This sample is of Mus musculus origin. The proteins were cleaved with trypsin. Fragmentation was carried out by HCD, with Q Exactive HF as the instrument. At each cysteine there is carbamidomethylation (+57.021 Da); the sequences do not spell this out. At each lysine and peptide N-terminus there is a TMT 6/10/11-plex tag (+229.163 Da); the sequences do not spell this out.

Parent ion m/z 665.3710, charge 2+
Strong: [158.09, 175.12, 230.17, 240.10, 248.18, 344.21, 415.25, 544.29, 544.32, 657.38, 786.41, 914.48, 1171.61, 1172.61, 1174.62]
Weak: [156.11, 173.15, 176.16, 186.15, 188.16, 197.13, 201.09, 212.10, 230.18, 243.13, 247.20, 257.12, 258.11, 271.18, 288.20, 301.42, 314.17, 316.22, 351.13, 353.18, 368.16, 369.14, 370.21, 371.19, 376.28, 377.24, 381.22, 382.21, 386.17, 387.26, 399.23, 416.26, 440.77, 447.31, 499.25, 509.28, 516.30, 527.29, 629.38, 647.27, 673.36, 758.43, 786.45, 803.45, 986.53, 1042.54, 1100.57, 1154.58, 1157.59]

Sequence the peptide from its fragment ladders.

The neutral mass of the precursor (m/z 665.3710, 2+) is 1328.727 Da.

y series, reading in from the C-terminus, initial value water plus a proton (19.018):
y1 175.12: +156.10 = R
y2 288.20: +113.08 = L/I
y3 416.26: +128.06 = Q
y4 544.32: +128.06 = Q
y5 673.36: +129.04 = E
y6 786.45: +113.09 = L/I
y8 986.53: +200.08 = a gap (could be A + E, in either order)
Taking the last y ion from MH+ leaves 343.20 = N with the terminal +229.16

b ladder from the N-terminus, baseline proton = 1.007:
b1 344.21: +343.20 = N with the terminal +229.16
b2 415.25: +71.04 = A
b3 544.29: +129.04 = E
b4 657.38: +113.09 = L/I
b5 786.41: +129.03 = E
b6 914.48: +128.07 = Q
b7 1042.54: +128.06 = Q
Gap from the last b ion to MH+ - H2O: 269.18 = a gap (could be L/I + R, in either order)

The peptide comes out as NAELEQQLR, calculated mass 1328.725 Da. Telling L from I takes more than these masses.

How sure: high
Marked peaks:
158.09 → y1-NH3
175.12 → y1
201.09 → internal AE
230.17 → tag ion
240.10 → internal EQ-H2O
243.13 → internal EL
257.12 → internal QQ
258.11 → internal EQ
271.18 → y2-NH3
288.20 → y2
314.17 → internal AEL
316.22 → a1
344.21 → b1
353.18 → internal LEQ-H2O
368.16 → internal EQQ-H2O
370.21 → internal QQL
371.19 → internal LEQ
386.17 → internal EQQ
387.26 → a2
399.23 → y3-NH3
415.25 → b2
416.26 → y3
499.25 → internal LEQQ
516.30 → a3
527.29 → y4-NH3
544.29 → b3
544.32 → y4
629.38 → a4
657.38 → b4
673.36 → y5
758.43 → a5
786.41 → b5
786.45 → y6
914.48 → b6
986.53 → y8
1042.54 → b7